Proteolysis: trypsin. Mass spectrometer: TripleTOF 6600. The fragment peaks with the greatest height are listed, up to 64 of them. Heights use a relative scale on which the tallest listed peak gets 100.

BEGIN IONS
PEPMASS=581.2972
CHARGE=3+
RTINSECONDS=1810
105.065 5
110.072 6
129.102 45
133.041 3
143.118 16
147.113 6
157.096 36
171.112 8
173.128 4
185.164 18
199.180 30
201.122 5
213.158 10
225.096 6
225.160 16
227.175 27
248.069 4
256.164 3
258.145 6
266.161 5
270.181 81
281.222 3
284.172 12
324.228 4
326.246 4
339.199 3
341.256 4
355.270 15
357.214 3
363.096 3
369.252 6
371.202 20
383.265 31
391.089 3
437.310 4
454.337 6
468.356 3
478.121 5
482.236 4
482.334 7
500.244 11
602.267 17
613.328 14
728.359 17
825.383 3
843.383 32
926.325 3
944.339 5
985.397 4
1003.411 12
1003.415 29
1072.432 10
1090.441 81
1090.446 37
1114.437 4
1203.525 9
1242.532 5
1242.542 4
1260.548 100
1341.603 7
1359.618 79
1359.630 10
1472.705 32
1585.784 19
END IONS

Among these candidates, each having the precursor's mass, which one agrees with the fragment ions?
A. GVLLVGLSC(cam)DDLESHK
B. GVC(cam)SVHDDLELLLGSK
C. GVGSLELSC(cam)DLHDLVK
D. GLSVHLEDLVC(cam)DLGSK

A, peptide GVLLVGLSC(cam)DDLESHK. Totals of matched b and y ions: 19 for A, 3 for B, 4 for C and 4 for D.

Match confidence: 0.99
What each peak is:
1260.548: y11
270.181: b3
1359.618: y12
129.102: a2
1090.446: y9
157.096: b2
1472.705: y13
843.383: y7
383.265: b4
199.180: internal-LL-CO
1003.415: y8
227.175: internal-LL
371.202: y3
1585.784: y14
185.164: internal-VL-CO
728.359: y6
602.267: y10²⁺
143.118: internal-GL-CO
355.270: a4
613.328: y5
284.172: y2
500.244: y4
213.158: internal-VL
1072.432: y9-H2O
1203.525: y10
171.112: internal-GL
1341.603: y12-H2O
482.334: b5
225.096: internal-SH
147.113: y1
110.072: imm. H
258.145: internal-GLS
454.337: a5
201.122: internal-LS
266.161: y2-H2O
478.121: internal-SC(cam)DD
482.236: y4-H2O
1242.542: y11-H2O
173.128: internal-LS-CO
985.397: y8-H2O
248.069: internal-SC(cam)
326.246: internal-VLL
391.089: internal-C(cam)DD
133.041: imm. C(cam)
363.096: internal-SC(cam)D
357.214: internal-VGLS